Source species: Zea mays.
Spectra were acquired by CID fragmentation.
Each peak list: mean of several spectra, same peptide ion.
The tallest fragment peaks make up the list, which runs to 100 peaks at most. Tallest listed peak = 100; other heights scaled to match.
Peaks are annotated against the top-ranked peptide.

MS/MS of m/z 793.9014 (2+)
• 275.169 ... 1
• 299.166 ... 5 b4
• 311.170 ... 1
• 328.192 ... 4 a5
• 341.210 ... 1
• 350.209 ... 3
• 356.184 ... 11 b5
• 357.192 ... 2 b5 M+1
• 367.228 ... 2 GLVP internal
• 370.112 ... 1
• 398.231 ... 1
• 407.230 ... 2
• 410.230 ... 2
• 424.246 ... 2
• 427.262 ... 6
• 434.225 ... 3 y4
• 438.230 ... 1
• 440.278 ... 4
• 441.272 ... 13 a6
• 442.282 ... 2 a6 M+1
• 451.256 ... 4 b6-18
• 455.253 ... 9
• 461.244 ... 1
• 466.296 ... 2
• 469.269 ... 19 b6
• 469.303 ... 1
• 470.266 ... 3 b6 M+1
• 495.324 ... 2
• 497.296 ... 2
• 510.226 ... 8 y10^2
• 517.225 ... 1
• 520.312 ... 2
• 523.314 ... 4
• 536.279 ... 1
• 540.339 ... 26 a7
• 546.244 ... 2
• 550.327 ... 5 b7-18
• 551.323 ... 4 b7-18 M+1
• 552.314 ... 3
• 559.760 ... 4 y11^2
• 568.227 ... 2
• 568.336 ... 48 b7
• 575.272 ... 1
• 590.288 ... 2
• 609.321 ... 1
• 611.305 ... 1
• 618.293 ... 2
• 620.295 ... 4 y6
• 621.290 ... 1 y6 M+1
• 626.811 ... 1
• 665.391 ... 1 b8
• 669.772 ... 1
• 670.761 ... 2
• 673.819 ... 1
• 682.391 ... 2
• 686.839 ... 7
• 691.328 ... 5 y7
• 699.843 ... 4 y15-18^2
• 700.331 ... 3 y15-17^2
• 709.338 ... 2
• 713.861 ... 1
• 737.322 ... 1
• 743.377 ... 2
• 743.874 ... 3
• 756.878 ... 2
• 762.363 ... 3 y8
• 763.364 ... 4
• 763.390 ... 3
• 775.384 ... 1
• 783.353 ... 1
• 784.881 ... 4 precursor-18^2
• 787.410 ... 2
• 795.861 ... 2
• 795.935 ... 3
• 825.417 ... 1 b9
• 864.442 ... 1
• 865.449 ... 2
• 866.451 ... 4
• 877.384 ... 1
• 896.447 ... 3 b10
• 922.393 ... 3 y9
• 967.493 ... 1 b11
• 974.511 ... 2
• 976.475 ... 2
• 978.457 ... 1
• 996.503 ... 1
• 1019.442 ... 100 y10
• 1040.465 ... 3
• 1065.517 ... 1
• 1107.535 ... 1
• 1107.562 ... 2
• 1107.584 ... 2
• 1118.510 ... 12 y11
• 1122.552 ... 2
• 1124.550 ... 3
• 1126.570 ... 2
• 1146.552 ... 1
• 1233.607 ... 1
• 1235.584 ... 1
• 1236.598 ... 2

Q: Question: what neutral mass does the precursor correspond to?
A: It comes to 1585.788 Da, via (m/z − 1.00728) × 2.

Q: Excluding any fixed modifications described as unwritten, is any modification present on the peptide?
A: Yes, record carbamidomethylation on C9.

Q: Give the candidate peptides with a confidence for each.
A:
- LGAGGLVPC(+57.02)AAADATSR	99%

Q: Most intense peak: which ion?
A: The signal at m/z 1019.442 corresponds to y10, namely the last 10 residues (PCAAADATSR), charge 1+.

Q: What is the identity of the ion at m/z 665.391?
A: Assignment for m/z 665.391: b8, i.e. the first 8 residues (LGAGGLVP), charge 1+.